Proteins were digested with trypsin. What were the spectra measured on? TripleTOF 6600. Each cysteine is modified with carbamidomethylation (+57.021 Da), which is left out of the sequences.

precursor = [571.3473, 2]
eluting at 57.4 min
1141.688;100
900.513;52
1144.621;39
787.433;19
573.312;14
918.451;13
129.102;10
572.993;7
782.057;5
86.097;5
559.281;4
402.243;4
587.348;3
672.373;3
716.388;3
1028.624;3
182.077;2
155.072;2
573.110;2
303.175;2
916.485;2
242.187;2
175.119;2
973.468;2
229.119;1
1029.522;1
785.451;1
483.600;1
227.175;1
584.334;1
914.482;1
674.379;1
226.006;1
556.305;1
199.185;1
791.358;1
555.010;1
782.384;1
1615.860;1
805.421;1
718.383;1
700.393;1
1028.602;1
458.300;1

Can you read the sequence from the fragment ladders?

The precursor sits at m/z 571.3473 with charge 2+, so the neutral mass is 1140.680 Da.

The y series is read from the C-terminus and starts from water plus a proton (19.018):
y1 175.119: +156.101 = R
y? 458.300: +283.181 = residues not identified by this step
y? 587.348: +129.048 = E
y? 716.388: +129.040 = E
y? 787.433: +71.045 = A
y? 900.513: +113.080 = L/I
y? 1028.602: +128.089 = K
What remains between the final y ion and the whole peptide (MH+)? 113.09 = L/I

These steps get as far as LKLAEE[283.181 Da]R, leaving the gaps open. I and L are not distinguished.

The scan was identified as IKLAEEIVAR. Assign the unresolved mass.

283.181 = IVA (calculated 283.190)
Peptide mass: 1140.687 Da (calculated).

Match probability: 99%
Fragment assignments: 86.097 (imm(L/I)); 175.119 (y(1)); 242.187 (b(2)); 458.300 (y(4)); 587.348 (y(5)); 716.388 (y(6)); 787.433 (y(7)); 900.513 (y(8)); 1028.602 (y(9)); 1141.688 (precursor)